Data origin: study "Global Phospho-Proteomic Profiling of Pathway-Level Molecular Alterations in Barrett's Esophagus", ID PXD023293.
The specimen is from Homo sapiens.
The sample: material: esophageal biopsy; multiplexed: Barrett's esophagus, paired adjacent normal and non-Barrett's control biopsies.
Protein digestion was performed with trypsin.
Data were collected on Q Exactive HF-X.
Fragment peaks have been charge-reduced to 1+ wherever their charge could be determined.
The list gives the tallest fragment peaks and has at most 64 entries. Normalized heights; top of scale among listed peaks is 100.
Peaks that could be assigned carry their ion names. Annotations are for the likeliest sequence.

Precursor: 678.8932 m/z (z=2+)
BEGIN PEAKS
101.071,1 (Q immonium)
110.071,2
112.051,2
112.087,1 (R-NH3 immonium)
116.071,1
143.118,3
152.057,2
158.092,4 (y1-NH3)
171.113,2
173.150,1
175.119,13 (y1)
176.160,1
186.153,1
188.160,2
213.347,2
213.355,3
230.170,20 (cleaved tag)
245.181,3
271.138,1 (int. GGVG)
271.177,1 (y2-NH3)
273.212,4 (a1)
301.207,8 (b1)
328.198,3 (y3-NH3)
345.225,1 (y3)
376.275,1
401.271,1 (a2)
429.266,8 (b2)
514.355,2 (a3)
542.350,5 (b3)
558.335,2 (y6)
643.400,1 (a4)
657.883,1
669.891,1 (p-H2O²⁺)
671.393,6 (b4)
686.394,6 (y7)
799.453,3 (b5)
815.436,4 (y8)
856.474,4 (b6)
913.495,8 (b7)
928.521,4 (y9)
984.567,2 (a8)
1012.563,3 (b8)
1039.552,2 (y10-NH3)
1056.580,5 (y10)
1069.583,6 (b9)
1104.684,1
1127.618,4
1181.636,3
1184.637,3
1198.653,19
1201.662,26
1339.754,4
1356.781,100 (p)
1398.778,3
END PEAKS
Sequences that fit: {"[+229.1629]-AQLEQGGVGIR": "99%"}
Mods: a TMT 6/10/11-plex tag on the N-terminus
Molecular formula: C55[13C]4H102N17[15N]O18
Monoisotopic mass: 1355.7724 Da
Intensity explained: 72%
Protein: Coiled-coil and C2 domain-containing protein 1A (CC2D1A, Q6P1N0)
Observed mass: 1355.772 Da
Order not shown by the fragments: none